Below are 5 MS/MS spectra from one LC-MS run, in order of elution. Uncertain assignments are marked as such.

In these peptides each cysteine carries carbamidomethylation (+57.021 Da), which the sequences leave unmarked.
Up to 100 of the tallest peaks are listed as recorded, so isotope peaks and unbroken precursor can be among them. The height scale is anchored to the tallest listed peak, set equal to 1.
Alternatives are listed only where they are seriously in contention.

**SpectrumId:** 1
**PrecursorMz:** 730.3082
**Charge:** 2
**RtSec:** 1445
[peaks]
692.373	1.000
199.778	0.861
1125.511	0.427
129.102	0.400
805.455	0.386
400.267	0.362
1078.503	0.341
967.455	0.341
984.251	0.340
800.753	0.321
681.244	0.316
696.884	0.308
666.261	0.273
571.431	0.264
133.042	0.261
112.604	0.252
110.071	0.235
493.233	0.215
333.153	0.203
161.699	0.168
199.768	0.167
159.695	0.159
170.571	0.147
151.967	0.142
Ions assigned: 400.27 [y3 +KPR], 692.37 [y5 +YE], 805.46 [y6 +I], 1125.51 [y8 +CC], 133.04 [imm C(cam)]
Suggested sequence: SSCCCIYEKPR (90%)
Monoisotopic mass: 1458.6054 Da

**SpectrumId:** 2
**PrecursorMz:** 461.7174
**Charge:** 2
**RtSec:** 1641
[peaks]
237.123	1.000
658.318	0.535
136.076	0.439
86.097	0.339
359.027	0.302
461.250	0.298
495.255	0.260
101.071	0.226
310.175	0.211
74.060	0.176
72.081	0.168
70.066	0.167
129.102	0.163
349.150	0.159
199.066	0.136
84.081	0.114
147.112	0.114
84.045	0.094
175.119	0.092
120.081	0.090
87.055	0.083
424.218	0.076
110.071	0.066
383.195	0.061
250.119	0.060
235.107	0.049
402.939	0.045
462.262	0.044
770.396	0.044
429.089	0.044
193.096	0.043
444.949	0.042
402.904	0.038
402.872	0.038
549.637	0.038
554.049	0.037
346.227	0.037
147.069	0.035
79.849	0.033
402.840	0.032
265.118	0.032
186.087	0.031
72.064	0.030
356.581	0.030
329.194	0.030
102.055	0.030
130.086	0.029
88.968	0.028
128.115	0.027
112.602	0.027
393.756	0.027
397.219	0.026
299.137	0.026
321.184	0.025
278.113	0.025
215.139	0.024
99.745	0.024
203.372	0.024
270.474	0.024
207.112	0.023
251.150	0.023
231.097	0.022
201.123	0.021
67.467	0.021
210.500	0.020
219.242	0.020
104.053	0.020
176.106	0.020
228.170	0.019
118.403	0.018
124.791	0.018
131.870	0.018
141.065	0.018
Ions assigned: 147.11 [y1 +K], 310.18 [y2 +Y], 424.22 [y3 +N], 495.26 [y4 +A], 658.32 [y5 +Y], 265.12 [b2 +TY], 129.10 [y1-H2O], 130.09 [y1-NH3], 74.06 [a1], 237.12 [a2], 186.09 [int AN], 207.11 [int YA-CO], 235.11 [int YA], 250.12 [int NY-CO], 278.11 [int NY], 349.15 [int YAN], 84.08 [imm K-NH3], 87.06 [imm N], 136.08 [imm Y]
Suggested sequence: TYYANYK (99%)
Monoisotopic mass: 921.4232 Da

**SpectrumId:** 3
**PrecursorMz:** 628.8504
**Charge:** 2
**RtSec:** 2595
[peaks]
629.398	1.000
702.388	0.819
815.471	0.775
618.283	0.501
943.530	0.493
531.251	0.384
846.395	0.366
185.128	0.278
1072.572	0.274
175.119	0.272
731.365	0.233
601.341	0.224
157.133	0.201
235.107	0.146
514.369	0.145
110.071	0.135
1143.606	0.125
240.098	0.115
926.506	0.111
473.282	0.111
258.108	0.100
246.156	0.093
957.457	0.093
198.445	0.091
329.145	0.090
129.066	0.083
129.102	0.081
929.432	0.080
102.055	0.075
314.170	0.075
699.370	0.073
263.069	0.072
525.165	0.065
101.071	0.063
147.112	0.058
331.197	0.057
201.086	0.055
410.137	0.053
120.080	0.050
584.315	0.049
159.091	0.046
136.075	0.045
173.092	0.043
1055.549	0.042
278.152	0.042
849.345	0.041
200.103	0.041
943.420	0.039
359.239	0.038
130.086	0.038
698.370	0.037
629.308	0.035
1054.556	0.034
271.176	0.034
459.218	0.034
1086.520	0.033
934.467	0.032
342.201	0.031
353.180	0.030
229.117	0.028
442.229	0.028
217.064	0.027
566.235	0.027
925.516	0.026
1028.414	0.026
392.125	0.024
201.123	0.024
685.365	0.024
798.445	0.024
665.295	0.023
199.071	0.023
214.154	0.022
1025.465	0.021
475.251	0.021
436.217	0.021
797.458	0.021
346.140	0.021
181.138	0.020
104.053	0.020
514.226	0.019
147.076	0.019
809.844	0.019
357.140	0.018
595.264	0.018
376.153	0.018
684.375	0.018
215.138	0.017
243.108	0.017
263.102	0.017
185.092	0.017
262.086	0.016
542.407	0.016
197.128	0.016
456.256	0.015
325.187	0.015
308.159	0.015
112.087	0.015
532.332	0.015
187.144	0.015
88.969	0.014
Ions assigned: 175.12 [y1 +R], 246.16 [y2 +A], 359.24 [y3 +L], 473.28 [y4 +N], 601.34 [y5 +Q], 702.39 [y6 +T], 815.47 [y7 +L], 943.53 [y8 +Q], 1072.57 [y9 +E], 1143.61 [y10 +A], 185.13 [b2 +LA], 314.17 [b3 +E], 442.23 [b4 +Q], 456.26 [y4-NH3], 584.32 [y5-NH3], 684.38 [y6-H2O], 685.37 [y6-NH3], 797.46 [y7-H2O], 798.45 [y7-NH3], 925.52 [y8-H2O], 926.51 [y8-NH3], 1054.56 [y9-H2O], 1055.55 [y9-NH3], 157.13 [a2], 173.09 [int AE-CO], 187.14 [int LT-CO], 197.13 [int LT-H2O], 201.09 [int AE], 215.14 [int LT], 240.10 [int EQ-H2O], 243.11 [int QN], 258.11 [int EQ], 329.15 [int AEQ], 101.07 [imm Q], 102.06 [imm E], 112.09 [imm R-NH3]
Suggested sequence: LAEQLTQNLAR (99%)
Monoisotopic mass: 1255.6884 Da
Probable co-eluting peptide: DFM[Oxidation]DLSPSGDR/2 at m/z 628.27, with 263.10 [b2], 410.14 [b3], 525.17 [b4], 531.25 [y5], 618.28 [y6], 731.37 [y7], 846.40 [y8]

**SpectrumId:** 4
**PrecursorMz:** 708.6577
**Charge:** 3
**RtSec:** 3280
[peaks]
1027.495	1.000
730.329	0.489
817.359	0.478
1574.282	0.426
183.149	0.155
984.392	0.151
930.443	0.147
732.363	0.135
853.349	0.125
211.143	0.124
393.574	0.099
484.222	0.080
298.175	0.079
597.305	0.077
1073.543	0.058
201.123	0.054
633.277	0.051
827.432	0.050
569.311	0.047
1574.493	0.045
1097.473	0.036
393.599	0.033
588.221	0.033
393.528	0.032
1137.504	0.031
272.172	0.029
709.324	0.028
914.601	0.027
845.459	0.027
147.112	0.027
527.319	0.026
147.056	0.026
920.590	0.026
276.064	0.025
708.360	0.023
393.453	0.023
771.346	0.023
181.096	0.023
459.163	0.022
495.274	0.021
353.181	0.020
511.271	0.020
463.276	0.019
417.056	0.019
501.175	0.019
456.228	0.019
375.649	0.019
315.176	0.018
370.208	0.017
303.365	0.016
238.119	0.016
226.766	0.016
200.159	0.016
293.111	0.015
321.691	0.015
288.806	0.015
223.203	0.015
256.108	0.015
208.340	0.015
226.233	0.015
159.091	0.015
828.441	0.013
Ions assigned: 272.17 [y2 +PR], 633.28 [y5 +CSN], 730.33 [y6 +P], 817.36 [y7 +S], 930.44 [y8 +L], 1027.50 [y9 +P], 501.18 [b5], 853.35 [b9], 984.39 [b10 +M], 1097.47 [b11 +I], 183.15 [int IP-CO], 201.12 [int LS], 211.14 [int IP], 276.06 [int DC], 298.18 [int PLS], 353.18 [int PPTG], 459.16 [int PCSN], 484.22 [int PPTGM], 597.31 [int PPTGMI]
Suggested sequence: AGPDCPPTGMIPLSPCSNPR (90%)
Monoisotopic mass: 2122.9598 Da

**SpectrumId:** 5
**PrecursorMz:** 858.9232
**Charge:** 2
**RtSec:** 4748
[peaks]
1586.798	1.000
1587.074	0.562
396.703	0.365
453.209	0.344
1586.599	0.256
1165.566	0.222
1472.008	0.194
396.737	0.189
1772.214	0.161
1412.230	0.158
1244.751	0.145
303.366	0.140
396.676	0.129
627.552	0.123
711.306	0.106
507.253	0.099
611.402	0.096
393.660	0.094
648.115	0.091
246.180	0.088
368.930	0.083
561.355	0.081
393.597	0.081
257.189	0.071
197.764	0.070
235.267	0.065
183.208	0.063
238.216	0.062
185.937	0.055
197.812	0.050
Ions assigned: 246.18 [y2 +VK], 1165.57 [y10], 453.21 [b5]
Suggested sequence: [Gln->pyro-Glu]-QLGNGVGNYEDLLDVK (60%); else none of these (40%)

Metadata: Organism(s): Schistosoma mansoni. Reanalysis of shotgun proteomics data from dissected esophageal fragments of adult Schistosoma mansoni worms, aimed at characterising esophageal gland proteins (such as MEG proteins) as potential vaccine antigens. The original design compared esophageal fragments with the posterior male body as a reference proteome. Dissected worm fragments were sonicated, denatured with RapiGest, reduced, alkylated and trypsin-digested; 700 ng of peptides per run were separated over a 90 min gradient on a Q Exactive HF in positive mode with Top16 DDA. Sample details: material: esophageal fragment of adult worm; time: adult, 45 days after mouse infection. The enzyme used for digestion was trypsin. MS instrument: Q Exactive HF.